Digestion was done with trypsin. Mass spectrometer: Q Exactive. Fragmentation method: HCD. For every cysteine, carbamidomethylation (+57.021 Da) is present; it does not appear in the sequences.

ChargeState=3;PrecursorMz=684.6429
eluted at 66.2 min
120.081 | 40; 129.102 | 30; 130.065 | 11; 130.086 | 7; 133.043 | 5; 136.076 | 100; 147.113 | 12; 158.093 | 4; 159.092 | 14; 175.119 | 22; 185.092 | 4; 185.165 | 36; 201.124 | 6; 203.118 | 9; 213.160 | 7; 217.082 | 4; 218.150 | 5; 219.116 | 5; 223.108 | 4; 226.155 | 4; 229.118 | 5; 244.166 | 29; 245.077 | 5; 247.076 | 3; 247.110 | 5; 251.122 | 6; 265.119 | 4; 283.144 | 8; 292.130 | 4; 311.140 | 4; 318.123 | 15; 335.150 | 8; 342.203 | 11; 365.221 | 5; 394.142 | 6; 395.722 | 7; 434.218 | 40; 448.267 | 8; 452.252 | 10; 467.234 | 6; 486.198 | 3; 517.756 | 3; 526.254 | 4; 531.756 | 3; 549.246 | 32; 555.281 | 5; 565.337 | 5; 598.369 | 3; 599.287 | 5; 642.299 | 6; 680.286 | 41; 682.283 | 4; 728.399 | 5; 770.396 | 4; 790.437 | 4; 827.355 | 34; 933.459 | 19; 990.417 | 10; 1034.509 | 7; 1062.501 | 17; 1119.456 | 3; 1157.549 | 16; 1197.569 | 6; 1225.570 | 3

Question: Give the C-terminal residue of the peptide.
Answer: Arginine, written R.

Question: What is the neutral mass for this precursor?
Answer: Take the m/z, subtract 1.00728, multiply what remains by 3, and you get 2050.907 Da.

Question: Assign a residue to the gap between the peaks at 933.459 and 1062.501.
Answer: Gap: 129.042 | Match: glutamate (E) | Residue mass: 129.043

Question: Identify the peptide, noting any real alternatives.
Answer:
1. YKRPSWDEYFMDVCR 99%

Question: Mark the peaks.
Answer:
mz,ion
175.119,y1 +R
335.150,y2 +C
434.218,y3 +V
549.246,y4 +D
680.286,y5 +M
827.355,y6 +F
990.417,y7 +Y
1119.456,y8 +E
448.267,b3 +YKR
933.459,b7
467.234,b7^2+
1062.501,b8 +E
531.756,b8^2+
1225.570,b9 +Y
158.093,y1-NH3
318.123,y2-NH3
1034.509,a8
1197.569,a9
185.092,int(PS)
217.082,int(DE-CO)
245.077,int(DE)
247.076,int(MD)
283.144,int(YF-CO)
311.140,int(YF)
394.142,int(FMD)
486.198,int(PSWD)
120.081,immonium F
133.043,immonium C(cam)
136.076,immonium Y
159.092,immonium W
Likely also present: VIGDEQYLSFAK, 2+, precursor 685.35. Ions: y1 147.113, b2 213.160, y2 218.150, y3 365.221, y4 452.252, y5 565.337, y6 728.399, y10 1157.549